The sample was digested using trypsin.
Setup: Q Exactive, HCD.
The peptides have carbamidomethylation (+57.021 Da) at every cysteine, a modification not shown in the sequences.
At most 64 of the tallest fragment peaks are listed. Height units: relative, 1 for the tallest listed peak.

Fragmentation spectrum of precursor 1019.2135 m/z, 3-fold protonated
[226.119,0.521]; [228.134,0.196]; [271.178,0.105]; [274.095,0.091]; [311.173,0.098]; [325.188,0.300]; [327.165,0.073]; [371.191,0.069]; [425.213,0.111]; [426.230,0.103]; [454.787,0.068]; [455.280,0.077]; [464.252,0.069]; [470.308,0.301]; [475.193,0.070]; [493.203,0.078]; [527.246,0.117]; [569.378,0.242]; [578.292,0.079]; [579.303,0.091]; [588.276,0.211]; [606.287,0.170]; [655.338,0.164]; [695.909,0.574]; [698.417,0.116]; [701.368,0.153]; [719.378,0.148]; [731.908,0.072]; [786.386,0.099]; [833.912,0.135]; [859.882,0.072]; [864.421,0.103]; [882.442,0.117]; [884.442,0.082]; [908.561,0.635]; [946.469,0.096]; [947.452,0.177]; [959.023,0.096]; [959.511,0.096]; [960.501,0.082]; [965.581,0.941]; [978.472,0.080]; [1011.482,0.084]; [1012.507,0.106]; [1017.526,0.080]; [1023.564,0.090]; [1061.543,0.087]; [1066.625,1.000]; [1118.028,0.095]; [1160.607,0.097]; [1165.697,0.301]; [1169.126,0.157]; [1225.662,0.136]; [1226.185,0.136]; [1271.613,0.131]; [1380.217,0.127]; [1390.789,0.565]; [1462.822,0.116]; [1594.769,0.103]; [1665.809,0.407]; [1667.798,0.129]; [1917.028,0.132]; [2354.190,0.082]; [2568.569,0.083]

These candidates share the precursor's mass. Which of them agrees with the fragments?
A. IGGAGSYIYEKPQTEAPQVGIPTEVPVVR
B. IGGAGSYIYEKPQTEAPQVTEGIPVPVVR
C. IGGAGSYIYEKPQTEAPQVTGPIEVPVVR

Pick C, IGGAGSYIYEKPQTEAPQVTGPIEVPVVR.

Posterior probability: 0.99
Peak annotations:
| m/z | ion |
|---|---|
| 470.308 | y4 |
| 569.378 | y5 |
| 698.417 | y6 |
| 908.561 | y8 |
| 454.787 | y8 2+ |
| 965.581 | y9 |
| 1066.625 | y10 |
| 1165.697 | y11 |
| 1390.789 | y13 |
| 695.909 | y13 2+ |
| 1917.028 | y18 |
| 959.023 | y18 2+ |
| 1169.126 | y21 2+ |
| 1225.662 | y22 2+ |
| 228.134 | b3 |
| 606.287 | b7 |
| 719.378 | b8 |
| 882.442 | b9 |
| 1011.482 | b10 |
| 1594.769 | b15 |
| 1665.809 | b16 |
| 1160.607 | y21-NH3 2+ |
| 425.213 | b6-H2O |
| 588.276 | b7-H2O |
| 701.368 | b8-H2O |
| 864.421 | b9-H2O |
| 578.292 | a7 |
| 226.119 | internal PQ |
| 325.188 | internal PQV |
| 327.165 | internal PQT |
| 527.246 | internal SYIY |